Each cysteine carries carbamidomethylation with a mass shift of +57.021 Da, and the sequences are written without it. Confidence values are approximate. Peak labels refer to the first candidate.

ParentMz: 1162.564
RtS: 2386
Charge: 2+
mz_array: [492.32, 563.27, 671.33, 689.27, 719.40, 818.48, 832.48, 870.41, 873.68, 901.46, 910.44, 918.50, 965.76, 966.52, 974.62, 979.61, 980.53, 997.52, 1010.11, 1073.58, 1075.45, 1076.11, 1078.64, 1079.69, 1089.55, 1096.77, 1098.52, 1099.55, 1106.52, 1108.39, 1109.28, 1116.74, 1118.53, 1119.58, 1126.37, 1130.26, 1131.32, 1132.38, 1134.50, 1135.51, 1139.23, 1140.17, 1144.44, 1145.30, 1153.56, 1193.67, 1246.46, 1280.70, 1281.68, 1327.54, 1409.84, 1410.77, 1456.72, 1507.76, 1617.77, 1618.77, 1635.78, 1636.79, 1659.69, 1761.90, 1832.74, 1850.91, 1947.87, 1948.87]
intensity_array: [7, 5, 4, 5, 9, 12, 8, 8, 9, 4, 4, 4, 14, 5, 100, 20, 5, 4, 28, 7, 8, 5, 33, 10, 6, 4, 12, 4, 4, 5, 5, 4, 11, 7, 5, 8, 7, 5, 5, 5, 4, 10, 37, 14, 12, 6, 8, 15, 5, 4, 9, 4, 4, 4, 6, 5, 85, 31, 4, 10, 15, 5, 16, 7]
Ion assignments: 974.62 y17++; 1635.78 y14+; 1078.64 y9+; 1636.79 y14+ 13C; 1010.11 y18++; 979.61 y8+; 1947.87 y17+; 1280.70 y11+; 1832.74 b17+; 965.76 y17-H2O++ or b18++; 818.48 y14++; 1153.56 parent-H2O++; 1761.90 b16+; 1079.69 y9+ 13C; 719.40 y6+; 873.68 y15-H2O++; 1409.84 y12+; 1246.46 b12+; 1075.45 y19++; 832.48 y7+; 492.32 y4+; 1948.87 y17+ 13C; 1617.77 y14-H2O+; 1089.55 b20++; 1193.67 y10+; 980.53 y8+ 13C; 689.27 b7+; 1281.68 y11+ 13C; 563.27 y5+; 1850.91 y16+; 1410.77 y12+ 13C; 671.33 b7-H2O+; 1327.54 b13-H2O+
Peptide: SSMAPSQPEESDVFLRAPFTK (0.99)
Share of listed intensity explained: 71%
Observed mass: 2323.113 Da
Order not fixed by the main ion series: S6-Q7, P8-E9, P18-T20

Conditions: The sample: run type: standard; material: synthetic tryptic peptide pool. Spectra were acquired by CID fragmentation; the instrument was Orbitrap Fusion ETD. Fragment m/z values are accurate only to about 0.5. The peptides are synthetic standards.